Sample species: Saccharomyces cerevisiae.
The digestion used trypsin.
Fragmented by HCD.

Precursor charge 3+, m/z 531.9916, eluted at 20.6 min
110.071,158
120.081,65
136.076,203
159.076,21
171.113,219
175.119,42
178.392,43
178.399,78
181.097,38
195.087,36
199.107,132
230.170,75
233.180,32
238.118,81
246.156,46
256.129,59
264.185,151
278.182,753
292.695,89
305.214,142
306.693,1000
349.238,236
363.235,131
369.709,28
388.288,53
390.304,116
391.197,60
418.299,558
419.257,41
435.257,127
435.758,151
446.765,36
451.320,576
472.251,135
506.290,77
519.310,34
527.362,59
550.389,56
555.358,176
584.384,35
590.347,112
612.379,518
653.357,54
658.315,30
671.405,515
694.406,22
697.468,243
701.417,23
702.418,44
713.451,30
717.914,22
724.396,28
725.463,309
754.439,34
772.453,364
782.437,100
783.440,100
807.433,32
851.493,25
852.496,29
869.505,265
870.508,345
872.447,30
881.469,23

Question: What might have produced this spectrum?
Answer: (tmtpro)-LHGLPTGYK(tmtpro)
Chance of being right: 99%

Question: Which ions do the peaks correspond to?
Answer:
306.69 → b(3)^2
278.18 → b(2)^2
451.32 → y(1)
418.30 → b(1)
612.38 → b(3)
671.41 → y(3)
772.45 → y(4)
725.46 → b(4)
869.51 → y(5)
697.47 → a(4)
171.11 → internal GL
136.08 → Imm-Y
555.36 → b(2)
110.07 → Imm-H
305.21 → cleaved tag
199.11 → internal PT
363.24 → b(4)^2
435.26 → y(5)^2
390.30 → a(1)
238.12 → internal PTG-18
256.13 → internal PTG
527.36 → a(2)
181.10 → internal PT-18
195.09 → internal HG
584.38 → a(3)
754.44 → y(4)-18
851.49 → y(5)-18
159.08 → internal TG

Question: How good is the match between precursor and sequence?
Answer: -0.4 ppm, based on a calculated m/z of 531.9918.

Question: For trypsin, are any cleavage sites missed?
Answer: It has none.